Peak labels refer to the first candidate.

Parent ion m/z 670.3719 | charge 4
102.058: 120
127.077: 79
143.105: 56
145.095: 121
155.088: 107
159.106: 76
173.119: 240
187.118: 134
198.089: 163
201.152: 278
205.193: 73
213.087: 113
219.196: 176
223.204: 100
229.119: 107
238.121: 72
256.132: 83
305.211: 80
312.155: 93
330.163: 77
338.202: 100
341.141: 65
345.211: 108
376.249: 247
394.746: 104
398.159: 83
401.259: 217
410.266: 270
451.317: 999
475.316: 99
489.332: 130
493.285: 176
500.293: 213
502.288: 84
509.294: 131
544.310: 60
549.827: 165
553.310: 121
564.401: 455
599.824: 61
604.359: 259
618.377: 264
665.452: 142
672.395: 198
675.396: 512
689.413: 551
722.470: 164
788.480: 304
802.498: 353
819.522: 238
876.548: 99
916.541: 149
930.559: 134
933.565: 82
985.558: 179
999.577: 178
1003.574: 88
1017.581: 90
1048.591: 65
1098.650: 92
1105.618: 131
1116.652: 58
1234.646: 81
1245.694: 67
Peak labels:
451.317 → y1
675.396 → b4
564.401 → y2
802.498 → y5-NH3
788.480 → b5
410.266 → y5(2+)
604.359 → b3
376.249 → b1
819.522 → y5
401.259 → y5-H2O(2+)
985.558 → b7-H2O
722.470 → y4
916.541 → b6
665.452 → y3
229.119 → internal VE
475.316 → b2
876.548 → y6
312.155 → internal SIE-H2O
1098.650 → b8-H2O
1003.574 → b7
933.565 → y7
305.211 → tag ion
330.163 → internal SIE
1245.694 → b9
544.310 → y9-NH3(2+)
1116.652 → b8
Proposed sequence: (+304.21)-AVEAIQSIETVEGNGGPGTIK(+304.21) (90%)
Explained intensity: 51%; Cleavages seen: 16 of 20

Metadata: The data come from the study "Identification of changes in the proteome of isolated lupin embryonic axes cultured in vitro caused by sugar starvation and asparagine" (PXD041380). Organisms in this study: Lupinus albus and Lupinus mutabilis. Sample conditions: material: embryonic axes; time: 96 h in vitro culture; medium: Heller medium. Proteins were proteolysed with trypsin. The data come from Q Exactive.